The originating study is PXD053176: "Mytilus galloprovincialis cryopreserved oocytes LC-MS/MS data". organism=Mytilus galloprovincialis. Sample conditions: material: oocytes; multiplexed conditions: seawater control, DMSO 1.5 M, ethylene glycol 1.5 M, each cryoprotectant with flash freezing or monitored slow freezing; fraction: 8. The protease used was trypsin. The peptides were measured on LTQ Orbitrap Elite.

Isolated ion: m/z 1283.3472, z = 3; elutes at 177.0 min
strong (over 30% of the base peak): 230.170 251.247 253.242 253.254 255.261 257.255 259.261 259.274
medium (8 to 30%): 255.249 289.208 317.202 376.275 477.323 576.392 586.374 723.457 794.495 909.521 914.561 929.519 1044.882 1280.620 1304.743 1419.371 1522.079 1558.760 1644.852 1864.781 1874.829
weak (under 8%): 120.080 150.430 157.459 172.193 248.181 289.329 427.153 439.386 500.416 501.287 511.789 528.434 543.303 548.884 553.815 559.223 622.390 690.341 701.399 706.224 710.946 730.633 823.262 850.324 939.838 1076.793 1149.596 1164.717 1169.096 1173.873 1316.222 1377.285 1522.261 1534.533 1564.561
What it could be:
- [TMT6plex]-SPSLSLDGYMK[TMT6plex]PSGAVQINSMMSVDAFVTK[TMT6plex] (probable)
Molecular formula: C161[13C]12H282N37[15N]3O51S3
Monoisotopic mass: 3847.0178 Da
Backbone bonds with an ion: 13 of 29
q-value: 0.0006
Precursor neutral mass: 3847.020 Da
Peak identities:
m/z 120.080: imm(F)
m/z 230.170: whole tag
m/z 289.208: a1
m/z 317.202: b1
m/z 376.275: y1
m/z 477.323: y2
m/z 501.287: b3
m/z 576.392: y3
m/z 701.399: b5
m/z 723.457: y4
m/z 794.495: y5
m/z 909.521: y6
m/z 929.519: b7
m/z 1149.596: b9
m/z 1280.620: b10
m/z 1558.760: y12